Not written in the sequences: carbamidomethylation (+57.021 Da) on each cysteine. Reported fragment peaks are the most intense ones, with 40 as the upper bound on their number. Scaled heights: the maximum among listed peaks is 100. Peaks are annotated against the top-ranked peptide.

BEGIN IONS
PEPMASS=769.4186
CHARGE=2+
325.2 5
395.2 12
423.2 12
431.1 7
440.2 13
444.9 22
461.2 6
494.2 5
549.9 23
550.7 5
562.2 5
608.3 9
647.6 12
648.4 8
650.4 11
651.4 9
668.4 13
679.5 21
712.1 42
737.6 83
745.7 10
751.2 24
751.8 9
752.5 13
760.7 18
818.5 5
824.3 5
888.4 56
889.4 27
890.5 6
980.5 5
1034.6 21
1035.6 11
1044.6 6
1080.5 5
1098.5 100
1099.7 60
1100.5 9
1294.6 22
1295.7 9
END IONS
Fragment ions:
494.2  y4+
888.4  y8+
444.9  y8++
1098.5  y10+
549.9  y10++
1294.6  y12+
712.1  y13++
440.2  b4+
650.4  b6+
818.5  b8+
1044.6  b10+
1080.5  y10-H2O+
423.2  b4-NH3+
889.4  y8+ iso1
1099.7  y10+ iso1
1295.7  y12+ iso1
Candidate: DKPVPLPAPEM[Oxidation]TVK (confidence 90%)
Elemental formula: C69H116N16O21S | Calculated monoisotopic mass: 1536.8222 Da | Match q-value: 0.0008

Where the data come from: Sample source (organism): Homo sapiens. Recorded for this sample: strain: MCF-7; material: cells; extract: immunoprecipitate, in-gel trypsin digest. Proteolytic enzyme: trypsin. Low-resolution MS/MS; allow 0.5 m/z on fragment masses.